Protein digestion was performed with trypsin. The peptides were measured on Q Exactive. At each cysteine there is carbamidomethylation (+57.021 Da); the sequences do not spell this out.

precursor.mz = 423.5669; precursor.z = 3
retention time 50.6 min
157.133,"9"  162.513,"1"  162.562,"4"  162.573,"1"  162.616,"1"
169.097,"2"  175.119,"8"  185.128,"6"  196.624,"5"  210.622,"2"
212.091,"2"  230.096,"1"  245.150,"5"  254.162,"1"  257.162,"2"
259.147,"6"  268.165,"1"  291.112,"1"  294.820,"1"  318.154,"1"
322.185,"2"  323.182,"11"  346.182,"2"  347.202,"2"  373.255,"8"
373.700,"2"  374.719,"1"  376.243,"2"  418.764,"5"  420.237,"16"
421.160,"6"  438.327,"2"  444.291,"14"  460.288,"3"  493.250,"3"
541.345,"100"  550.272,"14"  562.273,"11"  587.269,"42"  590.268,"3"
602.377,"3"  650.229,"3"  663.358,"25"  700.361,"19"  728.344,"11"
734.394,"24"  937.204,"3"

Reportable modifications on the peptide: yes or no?
Yes, specifically phosphorylation on S3.

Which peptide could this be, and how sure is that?
PRS(ph)PPLPAVVR (confidence 99%)

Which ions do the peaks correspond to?
internal PA 169.10; y1 175.12; b4-H3PO4^2 210.62; b2 254.16; y2-NH3 257.16; b5-H3PO4^2 259.15; internal PAV 268.17; b3-H3PO4 323.18; y3 373.26; y7^2 376.24; b4-H3PO4 420.24; b3 421.16; y4 444.29; y5 541.35; b6 728.34

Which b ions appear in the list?
b2, b3 and b6.

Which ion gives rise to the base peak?
At m/z 541.345 the ion is y5, which denotes the last 5 residues (PAVVR), charge 1+.

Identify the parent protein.
LOW QUALITY PROTEIN: MORC family CW-type zinc finger protein 2A-like (LOC113090241, A0A6P6NTQ5, Carassius auratus), residues 620 to 630 (not unique: other genes encoding it, 1).